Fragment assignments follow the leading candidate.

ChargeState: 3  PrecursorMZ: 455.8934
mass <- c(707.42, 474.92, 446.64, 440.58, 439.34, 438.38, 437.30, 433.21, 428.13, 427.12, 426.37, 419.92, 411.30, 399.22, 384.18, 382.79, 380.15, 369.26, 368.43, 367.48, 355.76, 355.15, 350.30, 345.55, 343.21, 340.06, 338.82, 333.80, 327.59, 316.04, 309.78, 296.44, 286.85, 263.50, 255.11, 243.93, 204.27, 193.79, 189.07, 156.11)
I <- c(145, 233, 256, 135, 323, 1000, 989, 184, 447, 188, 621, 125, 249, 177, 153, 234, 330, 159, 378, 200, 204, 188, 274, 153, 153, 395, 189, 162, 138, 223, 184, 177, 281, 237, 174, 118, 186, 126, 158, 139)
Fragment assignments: 243.93 -> b3+
Call: DGAHYFQGIVMK
Confidence: 0.80
Neutral mass: 1364.658 Da

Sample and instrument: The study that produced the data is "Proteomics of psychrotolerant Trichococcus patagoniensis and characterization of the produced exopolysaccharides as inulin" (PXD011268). The sample was taken from Trichococcus patagoniensis. Conditions of this sample: strain: DSM 18806T; material: cells; treatment: growth at 30 °C; extract: French press lysate, in-gel tryptic digest; fraction: gel slice b. The digestion used trypsin. These are CID spectra acquired on LTQ Orbitrap. Expect fragment mass errors of up to 0.5 m/z.